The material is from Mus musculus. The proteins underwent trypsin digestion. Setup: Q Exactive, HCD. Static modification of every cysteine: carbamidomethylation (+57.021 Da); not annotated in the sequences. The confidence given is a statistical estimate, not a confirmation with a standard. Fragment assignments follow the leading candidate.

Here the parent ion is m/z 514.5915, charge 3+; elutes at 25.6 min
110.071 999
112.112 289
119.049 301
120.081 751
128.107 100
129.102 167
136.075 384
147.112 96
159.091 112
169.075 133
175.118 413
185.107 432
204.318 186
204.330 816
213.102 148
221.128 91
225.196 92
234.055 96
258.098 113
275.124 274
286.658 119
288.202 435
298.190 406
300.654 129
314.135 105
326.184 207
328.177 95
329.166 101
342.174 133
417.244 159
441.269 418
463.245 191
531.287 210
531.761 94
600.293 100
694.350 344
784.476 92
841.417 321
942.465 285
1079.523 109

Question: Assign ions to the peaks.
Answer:
175.118 y1 +R
288.202 y2 +L
417.244 y3 +E
531.287 y4 +N
694.350 y5 +Y
841.417 y6 +F
942.465 y7 +T
1079.523 y8 +H
600.293 b4
110.071 immonium H
120.081 immonium F
136.075 immonium Y
159.091 immonium W

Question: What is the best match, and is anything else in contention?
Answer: IWYHTFYNELR
Confidence: high

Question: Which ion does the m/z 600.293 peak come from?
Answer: m/z 600.293: b4, the first 4 residues (IWYH), charge 1+.

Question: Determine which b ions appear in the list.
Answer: b4.

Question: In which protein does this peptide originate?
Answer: Beta-actin-like protein 2 (Actbl2, Q8BFZ3), residues 86 to 96.